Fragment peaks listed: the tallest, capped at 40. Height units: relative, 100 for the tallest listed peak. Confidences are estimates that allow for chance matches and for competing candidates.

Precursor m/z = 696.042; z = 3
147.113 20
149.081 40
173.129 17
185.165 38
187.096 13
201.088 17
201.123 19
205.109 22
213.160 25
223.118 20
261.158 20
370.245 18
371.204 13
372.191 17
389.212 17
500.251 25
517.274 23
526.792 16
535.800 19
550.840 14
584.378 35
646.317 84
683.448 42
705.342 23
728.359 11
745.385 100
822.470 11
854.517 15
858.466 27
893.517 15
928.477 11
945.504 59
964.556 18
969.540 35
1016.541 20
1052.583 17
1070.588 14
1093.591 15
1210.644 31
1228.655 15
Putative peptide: KGAITIVGGGDTASLVEQQNK
Match confidence: very high, 99%
Modifications: none | Elemental formula: C88H152N26O32 | Calculated monoisotopic mass: 2085.1066 Da | Share of listed intensity explained: 79% | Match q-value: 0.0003 | Source protein: Phosphoglycerate kinase (PGK, P27362) | Residues: 364-384 | Measured neutral mass: 2085.104 Da | Stretches of unproven order: K1-I4, T5-I6
Fragment annotation:
147.113 20 y1
149.081 40 ?
173.129 17 internal SL-CO
185.165 38 internal IV-CO
187.096 13 ?
201.088 17 ?
201.123 19 internal SL
205.109 22 ?
213.160 25 internal IV
223.118 20 ?
261.158 20 y2
370.245 18 b4
371.204 13 y3-H2O
372.191 17 y3-NH3
389.212 17 y3
500.251 25 y4-NH3
517.274 23 y4
526.792 16 b12-H2O++
535.800 19 b12++
550.840 14 ?
584.378 35 b6
646.317 84 y5
683.448 42 b7
705.342 23 ?
728.359 11 y6-NH3
745.385 100 y6
822.470 11 ?
854.517 15 b10
858.466 27 y7
893.517 15 ?
928.477 11 y8-NH3
945.504 59 y8
964.556 18 ?
969.540 35 b11
1016.541 20 y9
1052.583 17 b12-H2O
1070.588 14 b12
1093.591 15 ?
1210.644 31 b14-H2O
1228.655 15 b14

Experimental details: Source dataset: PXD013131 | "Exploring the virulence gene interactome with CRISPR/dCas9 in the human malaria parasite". Derived from Plasmodium falciparum 3D7. Sample details: strain: 3D7. Protein cleavage by trypsin. Peptides were fragmented with HCD and the spectra were recorded on Q Exactive HF-X.